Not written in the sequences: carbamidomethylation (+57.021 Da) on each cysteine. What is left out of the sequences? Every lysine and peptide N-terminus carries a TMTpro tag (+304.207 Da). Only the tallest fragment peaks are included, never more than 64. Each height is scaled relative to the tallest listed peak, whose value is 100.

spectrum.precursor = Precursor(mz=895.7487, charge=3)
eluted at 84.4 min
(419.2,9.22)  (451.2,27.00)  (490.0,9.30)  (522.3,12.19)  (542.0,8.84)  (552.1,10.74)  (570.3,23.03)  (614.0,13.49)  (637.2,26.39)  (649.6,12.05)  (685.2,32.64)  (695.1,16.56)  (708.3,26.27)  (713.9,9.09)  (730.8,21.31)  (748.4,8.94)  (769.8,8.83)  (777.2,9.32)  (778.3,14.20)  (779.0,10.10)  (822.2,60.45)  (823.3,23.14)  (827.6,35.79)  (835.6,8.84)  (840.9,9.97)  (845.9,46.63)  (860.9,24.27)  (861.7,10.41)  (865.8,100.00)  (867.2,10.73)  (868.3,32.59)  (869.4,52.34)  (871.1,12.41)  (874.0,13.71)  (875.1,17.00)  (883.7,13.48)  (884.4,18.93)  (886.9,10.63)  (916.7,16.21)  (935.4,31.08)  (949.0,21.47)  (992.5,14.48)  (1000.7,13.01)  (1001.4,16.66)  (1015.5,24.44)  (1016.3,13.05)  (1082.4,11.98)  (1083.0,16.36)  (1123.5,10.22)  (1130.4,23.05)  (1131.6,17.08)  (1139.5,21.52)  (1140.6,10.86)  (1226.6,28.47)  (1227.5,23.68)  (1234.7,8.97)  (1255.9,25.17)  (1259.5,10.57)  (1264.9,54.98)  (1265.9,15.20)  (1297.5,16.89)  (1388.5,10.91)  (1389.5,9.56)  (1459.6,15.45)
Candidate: NAFACFDEEASGFIHEDH[+15.9949]LR - 0.55; or NAFACFDEEASGFIH[+15.9949]EDHLR - 0.10
Localization is not certain.
Assigned peaks (first sequence): y6 (822.2) | y5 (685.2) | b5 (868.3) | y7 (935.4) | y10 (1226.6) | b3 (637.2) | b4 (708.3) | b19++ (1255.9) | b6 (1015.5) | y10 isotope (1227.5) | y6 isotope (823.3) | b7 (1130.4) | y9++ (570.3) | y9 (1139.5) | b10++ (730.8) | b7 isotope (1131.6) | y11 (1297.5) | b15++ (1001.4) | b10 (1459.6) | y13++ (778.3) | y10++ (614.0) | b6 isotope (1016.3) | y8 (1082.4) | b9 (1388.5) | y9 isotope (1140.6) | b8 (1259.5) | b9 isotope (1389.5) | b1 (419.2) | y12++ (713.9)

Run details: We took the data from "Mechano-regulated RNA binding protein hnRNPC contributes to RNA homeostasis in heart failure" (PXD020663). Organism(s): Homo sapiens. Digested with trypsin. Which instrument and fragmentation? Orbitrap Fusion Lumos and CID. Fragment masses are of low resolution, good to about 0.5 m/z.